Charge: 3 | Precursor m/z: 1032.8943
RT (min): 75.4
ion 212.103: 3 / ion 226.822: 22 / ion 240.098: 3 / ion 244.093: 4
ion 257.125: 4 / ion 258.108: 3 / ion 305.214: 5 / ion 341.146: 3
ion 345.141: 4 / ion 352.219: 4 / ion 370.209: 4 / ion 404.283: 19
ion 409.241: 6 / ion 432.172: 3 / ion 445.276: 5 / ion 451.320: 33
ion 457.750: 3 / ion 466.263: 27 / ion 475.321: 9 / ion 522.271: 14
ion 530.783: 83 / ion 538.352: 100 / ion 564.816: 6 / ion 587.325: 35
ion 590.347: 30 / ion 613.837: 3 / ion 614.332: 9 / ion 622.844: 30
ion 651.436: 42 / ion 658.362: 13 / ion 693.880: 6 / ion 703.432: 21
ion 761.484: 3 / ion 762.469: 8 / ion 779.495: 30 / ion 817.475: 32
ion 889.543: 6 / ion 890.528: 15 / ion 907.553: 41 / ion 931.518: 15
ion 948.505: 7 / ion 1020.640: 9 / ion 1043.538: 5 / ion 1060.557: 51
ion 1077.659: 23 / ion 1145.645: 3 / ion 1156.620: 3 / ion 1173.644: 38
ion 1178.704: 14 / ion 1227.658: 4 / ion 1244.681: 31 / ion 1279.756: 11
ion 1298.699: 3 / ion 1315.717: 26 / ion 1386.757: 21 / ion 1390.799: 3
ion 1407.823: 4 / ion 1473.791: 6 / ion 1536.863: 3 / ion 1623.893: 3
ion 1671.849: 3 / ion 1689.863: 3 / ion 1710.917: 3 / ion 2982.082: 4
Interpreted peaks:
- 240.098: internal EQ-18
- 244.093: internal NE
- 257.125: internal QQ
- 258.108: internal EQ
- 305.214: whole tag
- 345.141: internal SEQ
- 370.209: internal IQQ
- 404.283: b1
- 432.172: internal SSEQ
- 445.276: y5-18^2
- 451.320: y1
- 475.321: b2
- 538.352: y2
- 590.347: b3
- 651.436: y3
- 703.432: b4
- 761.484: y4-18
- 762.469: y4-17
- 779.495: y4
- 817.475: b5
- 889.543: y5-18
- 890.528: y5-17
- 907.553: y5
- 931.518: b6
- 1020.640: y6
- 1043.538: b7-17
- 1060.557: b7
- 1077.659: y7
- 1145.645: a8
- 1156.620: b8-17
- 1173.644: b8
- 1178.704: y8
- 1227.658: b9-17
- 1244.681: b9
- 1279.756: y9
- 1298.699: b10-17
- 1315.717: b10
- 1386.757: b11
- 1390.799: y10-17
- 1407.823: y10
- 1473.791: b12
- 1536.863: y11
- 1623.893: y12
- 1671.849: b14-18
- 1689.863: b14
- 1710.917: y13
Best hit: (tmtpro)-VADLNNEIAAASSEQTTGIQQISK(tmtpro)
Est. probability: 99%
Elemental formula: C119[13C]14H224N32[15N]4O47; Theoretical neutral mass: 3095.6596 Da; Precursor error: +0.5 ppm; Intensity explained: 72%; Bond coverage: 23 of 23; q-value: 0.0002; Species: Bdellovibrio bacteriovorus

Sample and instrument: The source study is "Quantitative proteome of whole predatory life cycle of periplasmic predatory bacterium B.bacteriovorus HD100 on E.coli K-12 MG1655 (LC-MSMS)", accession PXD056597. The sample originates from Bdellovibrio bacteriovorus HD100. The sample was digested using trypsin. The spectra were recorded on Orbitrap Fusion Lumos.